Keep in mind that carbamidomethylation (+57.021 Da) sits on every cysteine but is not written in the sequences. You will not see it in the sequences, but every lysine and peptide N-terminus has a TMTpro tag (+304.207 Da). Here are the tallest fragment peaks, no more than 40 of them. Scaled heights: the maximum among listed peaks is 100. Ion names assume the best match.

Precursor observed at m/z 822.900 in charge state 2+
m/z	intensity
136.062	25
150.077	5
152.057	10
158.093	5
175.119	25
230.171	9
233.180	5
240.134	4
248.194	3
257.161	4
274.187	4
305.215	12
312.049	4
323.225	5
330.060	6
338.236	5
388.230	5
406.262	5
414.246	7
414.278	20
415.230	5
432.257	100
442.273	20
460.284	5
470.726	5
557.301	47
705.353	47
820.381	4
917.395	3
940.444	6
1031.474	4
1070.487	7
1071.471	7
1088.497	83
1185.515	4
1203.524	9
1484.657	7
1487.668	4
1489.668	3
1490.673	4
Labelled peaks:
y1 +R	175.119
y2 +V	274.187
y4 +GT	432.257
y7 +ASD	705.353
y8 +D	820.381
y10 +PN	1031.474
y11 +G	1088.497
y12 +N[Deamidated]	1203.524
b1 +H	442.273
b2 +N[Deamidated]	557.301
b6	940.444
b6++	470.726
y1-NH3	158.093
y2-NH3	257.161
y4-H2O	414.246
y4-NH3	415.230
y9-NH3	917.395
y11-H2O	1070.487
y11-NH3	1071.471
y12-H2O	1185.515
a1	414.278
intact tag	305.215
Potential peptides:
  HN[Deamidated]GPNDASDGTVR [99%]
Elemental formula: C60[13C]7H106N20[15N]2O26
Share of listed intensity explained: 79%
Bond coverage: 8 of 12
Neutral mass: 1643.785 Da
Residues whose order the peaks leave open: P4-N5, A7-D9, G10-T11

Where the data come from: This sample is of Mus musculus origin. Experimental condition: run type: fraction series; material: leukemia cells from xenograft; health: CRLF2-rearranged Ph-like B-cell acute lymphoblastic leukemia; treatment: ruxolitinib in vivo; extract: TiO2 phosphopeptide enrichment; mixed channels: ruxolitinib 0, 3, 7, 28, 56 days in two xenograft models; fraction: 11. Proteolysis was carried out with trypsin. Fragment spectra were generated by HCD and measured on Q Exactive HF.